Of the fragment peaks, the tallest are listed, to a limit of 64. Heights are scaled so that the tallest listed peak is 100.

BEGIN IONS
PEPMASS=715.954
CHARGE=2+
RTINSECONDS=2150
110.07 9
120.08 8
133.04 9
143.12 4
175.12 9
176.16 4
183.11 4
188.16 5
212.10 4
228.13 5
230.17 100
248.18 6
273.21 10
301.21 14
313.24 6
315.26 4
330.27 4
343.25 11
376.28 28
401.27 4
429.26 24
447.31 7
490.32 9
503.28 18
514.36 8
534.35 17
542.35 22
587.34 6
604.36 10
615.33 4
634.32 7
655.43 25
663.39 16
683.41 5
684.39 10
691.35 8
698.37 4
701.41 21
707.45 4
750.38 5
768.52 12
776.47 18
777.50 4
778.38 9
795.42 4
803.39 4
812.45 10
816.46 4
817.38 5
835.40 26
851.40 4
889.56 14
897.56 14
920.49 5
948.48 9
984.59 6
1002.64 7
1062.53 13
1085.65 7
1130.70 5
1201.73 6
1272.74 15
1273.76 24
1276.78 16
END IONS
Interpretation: [TMT6plex]-AQLLLESAK[TMT6plex]
Assignment confidence: 99%
Lower-ranked matches: none close
Chemical formula: C59[13C]8H117N13[15N]2O18
Calculated mass: 1429.8910 Da
Intensity explained: 49%
Bond coverage: 8 of 8
From protein: Heparan-sulfate 6-O-sulfotransferase 1 (HS6ST1, O60243)
Species: Homo sapiens
Precursor neutral mass: 1429.893 Da
Order taken from the database: none
Explained peaks: y1 (376.28), y2 (447.31), y3 (534.35), y4 (663.39), y5 (776.47), y6 (889.56), y7 (1002.64), y8 (1130.70), b1 (301.21), b2 (429.26), b3 (542.35), b4 (655.43), b5 (768.52), b6 (897.56), b7 (984.59), a1 (273.21), a2 (401.27), a3 (514.36), parent-NH3++ (707.45), cleaved tag (230.17)

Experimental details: Species sampled: Homo sapiens. Experimental condition: material: vitreous humor. The proteins were cleaved with trypsin. Acquisition details: instrument Orbitrap Exploris 480, fragmentation HCD.